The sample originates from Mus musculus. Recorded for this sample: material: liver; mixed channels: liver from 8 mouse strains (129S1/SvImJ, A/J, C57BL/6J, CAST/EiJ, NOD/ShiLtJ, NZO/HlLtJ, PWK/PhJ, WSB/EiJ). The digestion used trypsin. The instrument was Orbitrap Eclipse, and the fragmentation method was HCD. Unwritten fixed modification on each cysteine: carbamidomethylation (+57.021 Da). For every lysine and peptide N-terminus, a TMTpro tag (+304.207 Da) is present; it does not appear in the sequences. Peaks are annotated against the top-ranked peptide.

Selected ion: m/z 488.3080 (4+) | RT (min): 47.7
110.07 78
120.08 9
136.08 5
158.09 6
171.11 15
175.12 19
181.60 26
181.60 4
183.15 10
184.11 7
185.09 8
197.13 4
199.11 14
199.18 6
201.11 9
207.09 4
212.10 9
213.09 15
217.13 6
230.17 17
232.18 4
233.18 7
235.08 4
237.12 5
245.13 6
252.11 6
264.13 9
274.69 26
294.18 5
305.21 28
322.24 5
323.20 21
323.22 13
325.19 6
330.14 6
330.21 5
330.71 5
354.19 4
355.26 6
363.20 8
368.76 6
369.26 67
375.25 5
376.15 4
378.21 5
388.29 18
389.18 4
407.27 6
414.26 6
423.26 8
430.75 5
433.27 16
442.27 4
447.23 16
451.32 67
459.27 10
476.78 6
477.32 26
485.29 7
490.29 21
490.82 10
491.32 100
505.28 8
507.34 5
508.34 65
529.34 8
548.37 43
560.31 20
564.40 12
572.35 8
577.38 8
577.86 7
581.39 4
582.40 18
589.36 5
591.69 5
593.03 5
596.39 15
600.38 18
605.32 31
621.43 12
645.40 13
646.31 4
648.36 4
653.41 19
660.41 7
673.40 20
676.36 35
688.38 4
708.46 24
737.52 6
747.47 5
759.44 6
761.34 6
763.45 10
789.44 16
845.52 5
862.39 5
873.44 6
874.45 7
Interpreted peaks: 451.32: y1 +K | 508.34: y2 +G | 645.40: y3 +H | 323.20: y3^2 | 759.44: y4 +N | 485.29: y6^2 +PI | 737.52: b1 +K | 369.26: b1^2 | 491.32: b3^2 +PF | 596.39: b5^2 +PI | 653.41: b6^2 +N | 476.78: y6-NH3^2 | 325.19: int(PIN) | 110.07: Imm-H | 120.08: Imm-F | 305.21: cleaved tag
Candidate sequences:
* KPFPINHGK | 99%
Formula: C73[13C]21H151N17[15N]6O20
Precursor mass error: -0.2 ppm
Backbone bonds with an ion: 6 of 8
Neutral mass: 1949.203 Da